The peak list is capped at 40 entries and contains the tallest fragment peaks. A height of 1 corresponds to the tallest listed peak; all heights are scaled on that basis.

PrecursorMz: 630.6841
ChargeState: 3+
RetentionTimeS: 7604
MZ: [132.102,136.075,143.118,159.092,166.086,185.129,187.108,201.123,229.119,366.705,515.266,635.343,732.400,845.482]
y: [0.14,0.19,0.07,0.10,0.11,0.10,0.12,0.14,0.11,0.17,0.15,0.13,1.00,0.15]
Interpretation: LDVSAFDALIIPGGFGVAK - 0.60
Peak identities: {"732.400": "y_8", "366.705": "y_8^2", "845.482": "y_9", "201.123": "a_2", "635.343": "y_7", "187.108": "internal VS", "229.119": "b_2", "185.129": "internal AL"}

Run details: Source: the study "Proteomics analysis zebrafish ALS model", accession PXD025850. organism=Danio rerio. Experimental condition: material: whole larvae; time: 6 days post fertilization. Cleaved with trypsin. Analysis was carried out on Q Exactive.